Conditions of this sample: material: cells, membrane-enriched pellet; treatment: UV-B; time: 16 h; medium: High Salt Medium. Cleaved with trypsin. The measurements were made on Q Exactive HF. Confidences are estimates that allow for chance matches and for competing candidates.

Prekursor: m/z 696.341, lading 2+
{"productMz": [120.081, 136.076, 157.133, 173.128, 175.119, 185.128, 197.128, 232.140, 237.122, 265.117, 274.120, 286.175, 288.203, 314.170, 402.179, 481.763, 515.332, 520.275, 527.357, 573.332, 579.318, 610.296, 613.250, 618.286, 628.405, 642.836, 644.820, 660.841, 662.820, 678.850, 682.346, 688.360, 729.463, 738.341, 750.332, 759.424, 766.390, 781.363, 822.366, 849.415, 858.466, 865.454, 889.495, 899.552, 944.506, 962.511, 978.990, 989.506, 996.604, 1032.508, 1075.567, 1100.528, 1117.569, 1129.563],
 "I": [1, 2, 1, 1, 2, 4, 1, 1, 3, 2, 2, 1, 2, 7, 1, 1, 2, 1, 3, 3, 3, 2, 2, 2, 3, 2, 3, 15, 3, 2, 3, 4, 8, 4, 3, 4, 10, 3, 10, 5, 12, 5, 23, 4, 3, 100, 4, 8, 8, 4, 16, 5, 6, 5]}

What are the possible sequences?
#1 GGSDWC[Carbamidomethyl]TIQVLR, near certain, 99%

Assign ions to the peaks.
* 175.12 = y1
* 288.20 = y2
* 515.33 = y4
* 729.46 = y6
* 889.50 = y7
* 1075.57 = y8

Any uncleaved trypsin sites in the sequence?
Count: 0.

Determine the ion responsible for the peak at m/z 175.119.
m/z 175.119: y1, the last residue (R), charge 1+.